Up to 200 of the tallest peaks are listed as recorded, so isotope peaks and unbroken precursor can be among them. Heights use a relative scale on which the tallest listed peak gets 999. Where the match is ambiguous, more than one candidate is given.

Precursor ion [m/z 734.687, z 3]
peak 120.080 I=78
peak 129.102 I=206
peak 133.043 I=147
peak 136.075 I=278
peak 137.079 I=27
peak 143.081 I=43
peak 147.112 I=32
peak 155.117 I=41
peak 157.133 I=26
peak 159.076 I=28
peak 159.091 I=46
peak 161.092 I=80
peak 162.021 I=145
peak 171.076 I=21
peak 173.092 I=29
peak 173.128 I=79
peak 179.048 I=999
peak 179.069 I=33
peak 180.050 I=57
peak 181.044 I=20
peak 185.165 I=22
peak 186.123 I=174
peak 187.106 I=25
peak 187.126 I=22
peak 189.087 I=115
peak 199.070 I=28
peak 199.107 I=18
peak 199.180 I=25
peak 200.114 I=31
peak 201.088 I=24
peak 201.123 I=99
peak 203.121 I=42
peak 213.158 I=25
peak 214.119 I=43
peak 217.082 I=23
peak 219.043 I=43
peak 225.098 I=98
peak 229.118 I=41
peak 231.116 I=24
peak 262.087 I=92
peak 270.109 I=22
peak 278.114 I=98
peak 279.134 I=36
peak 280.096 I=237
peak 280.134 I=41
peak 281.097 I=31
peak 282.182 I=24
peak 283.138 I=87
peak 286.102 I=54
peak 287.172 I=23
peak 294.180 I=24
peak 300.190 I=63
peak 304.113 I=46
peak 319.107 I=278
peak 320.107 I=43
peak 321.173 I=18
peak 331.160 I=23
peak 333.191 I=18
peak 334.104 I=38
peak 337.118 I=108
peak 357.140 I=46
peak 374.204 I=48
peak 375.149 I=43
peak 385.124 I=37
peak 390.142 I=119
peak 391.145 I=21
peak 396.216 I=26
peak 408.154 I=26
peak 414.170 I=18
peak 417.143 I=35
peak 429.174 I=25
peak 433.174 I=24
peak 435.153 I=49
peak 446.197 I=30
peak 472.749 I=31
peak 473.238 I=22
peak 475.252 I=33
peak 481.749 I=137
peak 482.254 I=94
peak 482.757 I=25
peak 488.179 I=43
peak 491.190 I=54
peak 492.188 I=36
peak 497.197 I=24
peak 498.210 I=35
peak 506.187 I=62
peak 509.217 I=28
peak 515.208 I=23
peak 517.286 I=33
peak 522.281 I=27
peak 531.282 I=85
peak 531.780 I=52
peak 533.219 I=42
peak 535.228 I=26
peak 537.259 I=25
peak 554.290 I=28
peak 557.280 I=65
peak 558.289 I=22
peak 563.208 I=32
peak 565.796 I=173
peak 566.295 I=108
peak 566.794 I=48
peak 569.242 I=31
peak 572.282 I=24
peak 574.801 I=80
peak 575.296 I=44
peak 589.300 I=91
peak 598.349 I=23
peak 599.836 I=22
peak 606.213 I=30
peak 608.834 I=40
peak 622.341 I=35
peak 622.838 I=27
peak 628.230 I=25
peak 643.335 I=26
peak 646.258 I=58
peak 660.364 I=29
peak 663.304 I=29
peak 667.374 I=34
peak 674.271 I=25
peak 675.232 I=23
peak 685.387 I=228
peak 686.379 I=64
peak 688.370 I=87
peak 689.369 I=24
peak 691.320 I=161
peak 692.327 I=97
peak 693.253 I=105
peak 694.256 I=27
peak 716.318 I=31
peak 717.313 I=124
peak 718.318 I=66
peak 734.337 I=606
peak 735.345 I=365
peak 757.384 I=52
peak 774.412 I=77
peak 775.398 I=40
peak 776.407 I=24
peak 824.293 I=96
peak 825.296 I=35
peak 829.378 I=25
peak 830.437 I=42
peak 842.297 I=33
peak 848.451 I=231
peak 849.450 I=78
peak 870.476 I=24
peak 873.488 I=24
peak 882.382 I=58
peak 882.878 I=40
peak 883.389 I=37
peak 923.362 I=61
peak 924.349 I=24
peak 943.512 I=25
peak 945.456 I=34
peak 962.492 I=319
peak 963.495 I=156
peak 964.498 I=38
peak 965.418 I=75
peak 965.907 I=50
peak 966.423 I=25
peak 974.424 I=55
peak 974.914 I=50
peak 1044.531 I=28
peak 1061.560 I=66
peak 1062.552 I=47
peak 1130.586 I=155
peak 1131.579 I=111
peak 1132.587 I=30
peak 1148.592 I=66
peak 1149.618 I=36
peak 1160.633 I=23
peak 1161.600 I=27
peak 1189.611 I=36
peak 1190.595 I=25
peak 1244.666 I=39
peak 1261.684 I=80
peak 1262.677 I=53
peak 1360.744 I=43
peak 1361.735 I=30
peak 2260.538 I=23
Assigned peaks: 179.048 (y1), 962.492 (b9), 319.107 (y3-H2O), 136.075 (immonium Y), 280.096 (y2), 848.451 (b8), 685.387 (b7), 186.123 (int(GK)), 565.796 (b11-H2O++), 963.495 (b9 iso1), 1130.586 (b11-H2O), 133.043 (immonium C(cam)), 481.749 (b9++), 390.142 (y4-H2O), 189.087 (b2), 566.295 (b11-H2O++ iso1), 337.118 (y3), 693.253 (y7-H2O), 201.123 (int(SL)), 278.114 (int(YN)), 824.293 (y8-H2O), 482.254 (b9++ iso1), 262.087 (y2-H2O), 589.300 (int(PTLYN)), 688.370 (int(PTLYNV)), 531.282 (b10++), 574.801 (b11++), 161.092 (a2), 1261.684 (b12), 173.128 (int(SL-CO)), 849.450 (b8 iso1), 1148.592 (b11), 1061.560 (b10), 300.190 (int(VSL)), 923.362 (y9-H2O), 180.050 (y1 iso1), 286.102 (int(SDT-H2O)), 491.190 (y5-H2O), 1262.677 (b12 iso1), 531.780 (b10++ iso1), 435.153 (int(MSDT)), 566.794 (b11-H2O++ iso2), 374.204 (b4), 304.113 (int(SDT)), 375.149 (int(SDTA)), 1360.744 (b13), 214.119 (int(NV)), 203.121 (int(VM-CO)), 830.437 (b8-H2O), 964.498 (b9 iso2), 334.104 (int(MSD)), 825.296 (y8-H2O iso1), 622.341 (b12-H2O++), 667.374 (b7-H2O), 842.297 (y8), 475.252 (int(PTLY)), 281.097 (y2 iso1), 472.749 (b9-H2O++), 606.213 (y6-H2O), 173.092 (int(TA)), 199.070 (int(DT-H2O)), 554.290 (b6-H2O), 159.076 (int(TG)), 1044.531 (b10-NH3), 522.281 (b10-H2O++), 694.256 (y7-H2O iso1), 137.079 (immonium Y iso1), 622.838 (b12-H2O++ iso1), 408.154 (y4), 213.158 (int(LV)), 187.106 (int(VS)), 482.757 (b9++ iso2), 231.116 (int(VM)), 433.174 (int(VMSD)), 689.369 (int(PTLYNV) iso1), 282.182 (int(VSL-H2O)), 287.172 (int(TGK)), 331.160 (int(TAGT)), 217.082 (int(DT)), 185.165 (int(LV-CO)), 473.238 (b9-NH3++), 187.126 (int(GK) iso1), 171.076 (b2-H2O), 391.145 (y4-H2O iso1), 199.107 (int(PT))
Proposed peptides:
1) STGKPTLYNVSLVMSDTAGTC(cam) (99%)
Modifications: carbamidomethylation on C21
Formula: C92H152N24O34S2
Monoisotopic mass: 2201.0344 Da
Intensity explained: 59%
Bond coverage: 13 of 20
Species: Homo sapiens
Specificity: one end was not made by the enzyme
Stretches of unproven order: S1-T2, G3-K4, P5-L7, M14-T17

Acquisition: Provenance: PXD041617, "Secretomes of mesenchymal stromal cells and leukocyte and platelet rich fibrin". Material from Homo sapiens was analysed. The proteins were cleaved with trypsin. Instrument: LTQ Orbitrap Elite, HCD.